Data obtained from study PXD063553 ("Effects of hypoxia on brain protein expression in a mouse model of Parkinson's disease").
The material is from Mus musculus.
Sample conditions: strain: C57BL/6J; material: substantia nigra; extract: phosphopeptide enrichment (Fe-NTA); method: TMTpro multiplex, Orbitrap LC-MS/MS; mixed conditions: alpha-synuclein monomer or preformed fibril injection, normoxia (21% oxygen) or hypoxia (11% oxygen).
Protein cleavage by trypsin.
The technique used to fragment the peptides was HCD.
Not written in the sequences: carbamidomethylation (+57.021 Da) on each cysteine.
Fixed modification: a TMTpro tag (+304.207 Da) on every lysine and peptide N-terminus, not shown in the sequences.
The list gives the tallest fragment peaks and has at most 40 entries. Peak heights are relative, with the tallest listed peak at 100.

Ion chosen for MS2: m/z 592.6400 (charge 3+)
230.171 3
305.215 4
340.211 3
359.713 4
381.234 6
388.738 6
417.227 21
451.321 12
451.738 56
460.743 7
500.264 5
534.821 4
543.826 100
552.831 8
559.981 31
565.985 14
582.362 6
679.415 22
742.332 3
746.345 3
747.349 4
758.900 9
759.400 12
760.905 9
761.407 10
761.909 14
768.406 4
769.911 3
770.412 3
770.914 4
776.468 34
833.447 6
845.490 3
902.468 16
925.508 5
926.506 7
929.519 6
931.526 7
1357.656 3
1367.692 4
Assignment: REQDS[Phospho]PPMK
Probability: 99%
Modifications: phosphorylation on S5
Calculated mass: 1774.8934 Da
Mass error: +2.7 ppm
Bonds covered: 6 of 8
From protein: Reticulon-1 (Rtn1, Q8K0T0)
Order taken from the database: R1-Q3
Labelled peaks:
230.171 3 unknown
305.215 4 cleaved tag
340.211 3 y3 2+
359.713 4 b3 2+
381.234 6 unknown
388.738 6 y4 2+
417.227 21 b4 2+
451.321 12 y1
451.738 56 b5-H3PO4 2+
460.743 7 unknown
500.264 5 b6-H3PO4 2+
534.821 4 unknown
543.826 100 unknown
552.831 8 unknown
559.981 31 precursor-H3PO4 3+
565.985 14 unknown
582.362 6 y2
679.415 22 y3
742.332 3 unknown
746.345 3 unknown
747.349 4 unknown
758.900 9 unknown
759.400 12 unknown
760.905 9 unknown
761.407 10 unknown
761.909 14 unknown
768.406 4 unknown
769.911 3 unknown
770.412 3 unknown
770.914 4 unknown
776.468 34 y4
833.447 6 b4
845.490 3 y5-H3PO4
902.468 16 b5-H3PO4
925.508 5 unknown
926.506 7 unknown
929.519 6 unknown
931.526 7 unknown
1357.656 3 unknown
1367.692 4 unknown